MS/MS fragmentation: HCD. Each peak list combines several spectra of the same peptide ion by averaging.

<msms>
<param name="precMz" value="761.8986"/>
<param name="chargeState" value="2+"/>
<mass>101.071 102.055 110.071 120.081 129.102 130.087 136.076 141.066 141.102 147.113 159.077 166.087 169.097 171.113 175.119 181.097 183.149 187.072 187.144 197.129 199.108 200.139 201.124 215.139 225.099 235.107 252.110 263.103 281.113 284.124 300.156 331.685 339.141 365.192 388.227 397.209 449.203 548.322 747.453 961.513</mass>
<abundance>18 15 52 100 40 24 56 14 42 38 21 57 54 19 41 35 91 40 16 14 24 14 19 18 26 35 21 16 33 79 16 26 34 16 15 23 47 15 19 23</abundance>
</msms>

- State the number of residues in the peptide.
  Its length is 14 residues.

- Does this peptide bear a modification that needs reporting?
  Negative.

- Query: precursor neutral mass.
  Multiplying (m/z − 1.00728) by 2 gives a neutral mass of 1521.783 Da.

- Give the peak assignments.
  110.071  imm. H
120.081  imm. F
159.077  a2+
166.087  y1+
187.072  b2+
263.103  y2-H2O+
281.113  y2+
284.124  int. PAD
300.156  b3+
339.141  int. SHN
365.192  int. HNL
397.209  b4+
449.203  y4+
548.322  int. PLLSH
961.513  b9+

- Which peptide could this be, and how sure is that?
  ADLPLLSHNLPADF (99%)